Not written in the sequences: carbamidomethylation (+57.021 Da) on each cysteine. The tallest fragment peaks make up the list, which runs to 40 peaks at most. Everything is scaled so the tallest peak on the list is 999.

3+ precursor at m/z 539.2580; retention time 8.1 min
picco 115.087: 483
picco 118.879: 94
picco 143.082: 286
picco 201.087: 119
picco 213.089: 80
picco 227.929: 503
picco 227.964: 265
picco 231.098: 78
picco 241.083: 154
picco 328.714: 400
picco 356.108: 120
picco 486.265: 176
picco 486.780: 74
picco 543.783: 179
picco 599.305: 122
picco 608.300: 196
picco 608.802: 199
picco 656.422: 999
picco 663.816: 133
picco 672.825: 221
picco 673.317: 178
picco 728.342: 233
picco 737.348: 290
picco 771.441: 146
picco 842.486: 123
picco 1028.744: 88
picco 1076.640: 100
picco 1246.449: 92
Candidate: AAEEEDEADPKRQK
Confidence: confident, 99%
Calculated monoisotopic mass: 1614.7485 Da; Mass error: +2.2 ppm; Cleavages seen: 8 of 13; Stretches of unproven order: P10-K14
Fragment assignments: 115.09 = a2+ | 143.08 = b2+ | 201.09 = internal-AE | 213.09 = internal-DP | 328.71 = y5++ | 486.27 = y8++ | 543.78 = y9++ | 599.31 = y10-H2O++ | 608.30 = y10++ | 608.80 = y10++ isotope | 656.42 = y5+ | 663.82 = y11-H2O++ | 672.83 = y11++ | 728.34 = y12-H2O++ | 737.35 = y12++ | 771.44 = y6+ | 842.49 = y7+

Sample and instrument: Species listed for the study: Mus musculus and Heterocephalus glaber. Conditions of this sample: extract: in-gel tryptic digest. Digestion: trypsin. Instrument = Orbitrap Exploris 480; fragmentation = HCD.